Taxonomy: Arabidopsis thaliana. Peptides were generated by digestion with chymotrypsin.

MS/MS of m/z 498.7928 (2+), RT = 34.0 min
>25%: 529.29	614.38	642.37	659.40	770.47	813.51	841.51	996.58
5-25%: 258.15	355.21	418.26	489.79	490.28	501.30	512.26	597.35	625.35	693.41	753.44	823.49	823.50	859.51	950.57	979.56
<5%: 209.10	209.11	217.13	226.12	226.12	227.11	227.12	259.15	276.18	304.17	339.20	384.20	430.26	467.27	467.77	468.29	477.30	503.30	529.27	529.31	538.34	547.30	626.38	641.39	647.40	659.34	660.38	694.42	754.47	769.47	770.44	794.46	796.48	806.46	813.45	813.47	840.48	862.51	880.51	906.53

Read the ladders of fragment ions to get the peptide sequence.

Precursor: m/z 498.7928; charge: 2+; neutral mass: 995.571 Da.

In the y series, reading runs from the C-terminus and begins at water plus a proton (19.018):
y2 227.11: +208.09 = a gap that could be A + H
y3 355.21: +128.10 = K
y4 468.29: +113.08 = L/I
y6 693.41: +225.12 = a gap that could be P + Q
y7 840.48: +147.07 = F
Whole peptide (MH+) minus the last y ion: 156.10 = R

b series | from N-terminus | start H+ (1.007):
b2 304.17: +303.16 = a gap that could be F + R
b4 529.29: +225.12 = a gap that could be P + Q
b5 642.37: +113.08 = L/I
b6 770.47: +128.10 = K
b7 841.51: +71.04 = A
Last b ion to whole peptide (MH+, less water): 137.06 = H

These singly charged ions give only part of the sequence: RF{225.12}LKAH. Mass does not tell L from I, so L stands for either.

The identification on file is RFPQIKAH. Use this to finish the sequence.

Gap 225.12 -> PQ (225.111)
Whole peptide: calculated 995.566 Da, measured 995.571.

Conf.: 99%
Labelled peaks:
227.11 y2
355.21 y3
468.29 y4
693.41 y6
840.48 y7
304.17 b2
529.29 b4
642.37 b5
770.47 b6
841.51 b7
384.20 b3-17
512.26 b4-17
625.35 b5-17
753.44 b6-17
823.50 b7-18
276.18 a2
501.30 a4
614.38 a5
813.51 a7
489.79 precursor-18^2
490.28 precursor-17^2
996.58 precursor
339.20 int. PQI